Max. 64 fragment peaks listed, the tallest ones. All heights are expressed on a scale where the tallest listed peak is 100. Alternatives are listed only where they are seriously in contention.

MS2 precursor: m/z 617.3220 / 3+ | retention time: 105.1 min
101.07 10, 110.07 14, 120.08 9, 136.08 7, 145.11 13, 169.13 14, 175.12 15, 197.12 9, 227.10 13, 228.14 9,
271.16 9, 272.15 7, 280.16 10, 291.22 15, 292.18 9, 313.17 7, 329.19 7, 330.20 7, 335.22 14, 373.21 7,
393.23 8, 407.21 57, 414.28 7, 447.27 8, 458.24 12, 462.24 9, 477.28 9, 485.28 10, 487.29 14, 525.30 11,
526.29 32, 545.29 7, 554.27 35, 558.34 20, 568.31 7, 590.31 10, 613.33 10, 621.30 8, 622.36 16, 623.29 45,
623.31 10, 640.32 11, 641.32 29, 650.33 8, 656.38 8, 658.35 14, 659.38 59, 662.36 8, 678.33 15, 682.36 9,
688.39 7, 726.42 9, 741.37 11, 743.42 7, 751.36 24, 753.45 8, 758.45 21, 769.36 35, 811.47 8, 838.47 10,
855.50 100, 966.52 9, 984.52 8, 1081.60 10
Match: (itraq4)-FDFSQPEPVTAAQLR, 99%
Modified residues: an iTRAQ 4-plex tag on the N-terminus
Molecular formula: C81[13C]3H128N21[15N]O25
Calculated monoisotopic mass: 1848.9492 Da
Precursor error: -2.7 ppm
Bond coverage: 11 of 14
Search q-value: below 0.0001
Species: Acidithiobacillus ferrooxidans
Peak assignments: 855.50 -> y8, 659.38 -> y6, 407.21 -> b2, 623.29 -> b4-H2O, 769.36 -> b5, 554.27 -> b3, 641.32 -> b4, 751.36 -> b5-H2O, 758.45 -> y7, 558.34 -> y5, 175.12 -> y1, 487.29 -> y4, 227.10 -> internal-PE, 741.37 -> a5, 838.47 -> y8-NH3, 1081.60 -> y10, 101.07 -> imm(Q), 966.52 -> y9-H2O, 120.08 -> imm(F), 292.18 -> b1, 330.20 -> y6^2, 568.31 -> internal-PVTAAQ

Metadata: Source species: Acidithiobacillus ferrooxidans ATCC 53993. Sample details: strain: ATCC 53993; material: cells; itraq mix: control (114), adapted to 100 mM CdSO4 (115), 60 min shock in 75 mM CdSO4 (116). Peptides were generated by digestion with trypsin. The instrument was TripleTOF 5600.